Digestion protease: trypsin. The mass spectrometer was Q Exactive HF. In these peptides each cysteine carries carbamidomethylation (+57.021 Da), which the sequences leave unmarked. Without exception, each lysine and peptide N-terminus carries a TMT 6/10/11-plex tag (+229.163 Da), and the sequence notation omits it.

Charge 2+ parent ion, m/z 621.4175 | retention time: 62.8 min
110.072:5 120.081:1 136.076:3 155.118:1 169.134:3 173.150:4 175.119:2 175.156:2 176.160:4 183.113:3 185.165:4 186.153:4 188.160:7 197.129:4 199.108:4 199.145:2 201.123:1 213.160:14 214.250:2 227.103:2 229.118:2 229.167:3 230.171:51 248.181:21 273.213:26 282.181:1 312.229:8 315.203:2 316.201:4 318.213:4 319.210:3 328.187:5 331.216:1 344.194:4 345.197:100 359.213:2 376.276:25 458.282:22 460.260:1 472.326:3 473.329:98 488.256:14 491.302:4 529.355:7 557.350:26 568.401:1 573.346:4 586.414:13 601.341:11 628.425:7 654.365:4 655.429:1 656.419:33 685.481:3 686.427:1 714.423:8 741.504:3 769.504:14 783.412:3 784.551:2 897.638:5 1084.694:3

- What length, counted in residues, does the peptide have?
  A total of 7 residues.

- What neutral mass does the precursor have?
  A neutral mass of 1240.820 Da follows from (m/z − 1.00728) × 2.

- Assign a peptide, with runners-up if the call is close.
  N(+0.98)LVVIPK
Probability correct: 99%

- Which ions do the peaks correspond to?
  {"185.165": "int. LV-CO", "199.145": "int. VV", "213.160": "int. LV", "230.171": "tag ion", "312.229": "int. LVV", "345.197": "b1", "376.276": "y1", "458.282": "b2", "473.329": "y2", "529.355": "a3", "557.350": "b3", "568.401": "y3-H2O", "586.414": "y3", "628.425": "a4", "656.419": "b4", "685.481": "y4", "741.504": "a5", "769.504": "b5", "784.551": "y5", "897.638": "y6"}

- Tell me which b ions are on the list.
  b1, b2, b3, b4 and b5.

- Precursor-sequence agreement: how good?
  Calculation gives m/z 621.4153, hence an error of +3.5 ppm.

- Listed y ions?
  y1, y2, y3, y4, y5 and y6.